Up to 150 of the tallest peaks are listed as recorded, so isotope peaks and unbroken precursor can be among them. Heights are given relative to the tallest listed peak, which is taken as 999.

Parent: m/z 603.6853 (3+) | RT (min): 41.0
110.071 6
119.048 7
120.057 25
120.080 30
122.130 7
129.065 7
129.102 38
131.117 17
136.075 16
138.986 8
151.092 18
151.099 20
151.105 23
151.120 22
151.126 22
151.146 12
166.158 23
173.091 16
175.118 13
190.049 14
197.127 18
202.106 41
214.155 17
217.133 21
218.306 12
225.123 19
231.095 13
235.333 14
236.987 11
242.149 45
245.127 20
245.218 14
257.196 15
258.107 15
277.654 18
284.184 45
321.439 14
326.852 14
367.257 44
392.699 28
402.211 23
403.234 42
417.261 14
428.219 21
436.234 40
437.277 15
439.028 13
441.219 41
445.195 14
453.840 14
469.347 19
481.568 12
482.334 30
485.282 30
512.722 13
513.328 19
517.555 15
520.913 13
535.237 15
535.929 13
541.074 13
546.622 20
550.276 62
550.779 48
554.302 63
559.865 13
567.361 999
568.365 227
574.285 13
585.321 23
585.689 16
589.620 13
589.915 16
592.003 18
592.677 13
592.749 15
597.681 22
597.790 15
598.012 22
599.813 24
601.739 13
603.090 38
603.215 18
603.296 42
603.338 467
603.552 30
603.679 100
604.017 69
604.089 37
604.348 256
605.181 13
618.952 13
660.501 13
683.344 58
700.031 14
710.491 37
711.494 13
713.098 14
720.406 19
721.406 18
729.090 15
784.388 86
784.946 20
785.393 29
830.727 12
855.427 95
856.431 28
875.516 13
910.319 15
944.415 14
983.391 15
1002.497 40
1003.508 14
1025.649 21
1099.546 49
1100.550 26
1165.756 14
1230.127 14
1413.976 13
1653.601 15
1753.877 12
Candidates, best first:
#1 LQKKLVPFATELHER (confidence 99%)
Molecular formula: C83H137N23O22 | Intensity explained: 26% | Bond coverage: 11 of 14 | Species: Homo sapiens | Measured neutral mass: 1808.034 Da
Peak assignments: imm(H) (110.071); imm(F) (120.080); y1 (175.118); a2 (214.155); b2-NH3 (225.123); b2 (242.149); y4²⁺ (277.654); y6²⁺ (392.699); y7²⁺ (428.219); y3 (441.219); int(KKLV) (469.347); b9²⁺ (513.328); y9²⁺ (550.276); y9²⁺ iso1 (550.779); y4 (554.302); precursor-H2O³⁺ (597.681); precursor-H2O³⁺ iso1 (598.012); y10²⁺ (599.813); precursor³⁺ (603.679); precursor³⁺ iso1 (604.017); y5 (683.344); b6 (710.491); b6 iso1 (711.494); y12²⁺ (720.406); y6 (784.388); y6 iso1 (785.393); y7 (855.427); y7 iso1 (856.431); y8 (1002.497); y8 iso1 (1003.508); b9 (1025.649); y9 (1099.546); y9 iso1 (1100.550)

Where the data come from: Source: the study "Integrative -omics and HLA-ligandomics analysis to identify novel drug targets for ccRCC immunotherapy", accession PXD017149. The sample derives from Homo sapiens. HLA ligandomics of clear cell renal cell carcinoma tumors, paired non-tumor kidney tissue and benign tissues was used to find tumor-exclusive HLA-presented peptides. These were intersected with ccRCC-enriched pathway genes from transcriptomics to propose immunotherapy targets. The sample: material: tumor tissue; clinical group: clear cell renal cell carcinoma; extract: HLA class II peptides (Tü39 and L243 immunoprecipitation). Enzyme: none (no digestion step). Instrument: LTQ Orbitrap, HCD.